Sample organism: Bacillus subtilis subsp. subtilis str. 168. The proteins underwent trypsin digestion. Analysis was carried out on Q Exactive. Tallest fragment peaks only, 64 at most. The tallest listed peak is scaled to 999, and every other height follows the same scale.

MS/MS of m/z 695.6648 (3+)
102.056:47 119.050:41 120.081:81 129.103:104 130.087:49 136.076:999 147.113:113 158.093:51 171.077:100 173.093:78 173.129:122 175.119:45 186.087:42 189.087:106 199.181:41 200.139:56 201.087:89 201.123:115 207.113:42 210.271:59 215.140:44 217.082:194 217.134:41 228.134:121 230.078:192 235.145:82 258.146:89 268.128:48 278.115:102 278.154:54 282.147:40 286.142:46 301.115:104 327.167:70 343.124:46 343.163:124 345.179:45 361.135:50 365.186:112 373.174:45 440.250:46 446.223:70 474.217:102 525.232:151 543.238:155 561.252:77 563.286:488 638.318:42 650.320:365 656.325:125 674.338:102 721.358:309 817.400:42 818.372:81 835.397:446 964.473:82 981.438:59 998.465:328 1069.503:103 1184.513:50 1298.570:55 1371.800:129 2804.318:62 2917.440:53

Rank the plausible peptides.
TDSGLSIINDAYNASPTSMK
Assignment confidence: high, 99%

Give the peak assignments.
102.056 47 none
119.050 41 none
120.081 81 none
129.103 104 y1-H2O
130.087 49 y1-NH3
136.076 999 immonium Y
147.113 113 y1
158.093 51 internal-NA-CO
171.077 100 none
173.093 78 none
173.129 122 internal-LS-CO
175.119 45 none
186.087 42 internal-NA
189.087 106 a2
199.181 41 none
200.139 56 internal-IN-CO
201.087 89 none
201.123 115 internal-LS
207.113 42 none
210.271 59 none
215.140 44 none
217.082 194 b2
217.134 41 none
228.134 121 internal-IN
230.078 192 internal-ND
235.145 82 none
258.146 89 internal-SGL
268.128 48 internal-SPT-H2O
278.115 102 internal-YN
278.154 54 y2
282.147 40 y5++
286.142 46 internal-SPT
301.115 104 internal-NDA
327.167 70 none
343.124 46 b4-H2O
343.163 124 internal-IND
345.179 45 internal-SGLS
361.135 50 b4
365.186 112 y3
373.174 45 internal-DSGL
440.250 46 none
446.223 70 a5
474.217 102 b5
525.232 151 none
543.238 155 b6-H2O
561.252 77 b6
563.286 488 y5
638.318 42 none
650.320 365 y6
656.325 125 b7-H2O
674.338 102 b7
721.358 309 y7
817.400 42 none
818.372 81 y8-NH3
835.397 446 y8
964.473 82 none
981.438 59 y9-NH3
998.465 328 y9
1069.503 103 y10
1184.513 50 none
1298.570 55 y12
1371.800 129 none
2804.318 62 none
2917.440 53 none